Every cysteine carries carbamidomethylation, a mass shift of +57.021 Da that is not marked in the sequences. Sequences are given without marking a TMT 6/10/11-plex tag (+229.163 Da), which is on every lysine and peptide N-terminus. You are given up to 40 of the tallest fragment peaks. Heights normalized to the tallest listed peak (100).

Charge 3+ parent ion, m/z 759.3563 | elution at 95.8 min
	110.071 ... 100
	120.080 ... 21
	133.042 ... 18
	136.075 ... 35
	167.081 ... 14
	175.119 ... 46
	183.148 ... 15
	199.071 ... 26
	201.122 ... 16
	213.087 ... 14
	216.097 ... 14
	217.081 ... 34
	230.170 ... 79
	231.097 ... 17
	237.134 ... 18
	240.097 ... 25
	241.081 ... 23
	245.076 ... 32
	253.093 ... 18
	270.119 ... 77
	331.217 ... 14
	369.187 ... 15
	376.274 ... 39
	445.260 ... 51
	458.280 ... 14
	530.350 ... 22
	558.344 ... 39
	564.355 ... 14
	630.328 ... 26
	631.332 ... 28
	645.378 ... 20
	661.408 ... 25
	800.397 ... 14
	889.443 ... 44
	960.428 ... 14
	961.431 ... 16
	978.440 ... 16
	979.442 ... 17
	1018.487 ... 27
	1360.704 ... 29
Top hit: TNISDEESEQATEMLVHN
Confidence: highly likely
Chemical formula: C90[13C]4H151N24[15N]O38S
Precursor error: -0.3 ppm
Backbone bonds with an ion: 8 of 17
Protein: Vinculin (VCL, P18206)
Peptide ends: one end was not made by the enzyme
Residues the ladder does not order: D5-E6, S8-L15, H17-N18
Annotation: y2 (270.119), y3 (369.187), b1 (331.217), b2 (445.260), b3 (558.344), b4 (645.378), b6 (889.443), b7 (1018.487), y2-NH3 (253.093), a3 (530.350), imm(H) (110.071), cleaved tag (230.170)

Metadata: The sample was sourced from Homo sapiens. Protein digestion was performed with trypsin. The instrument used was Q Exactive.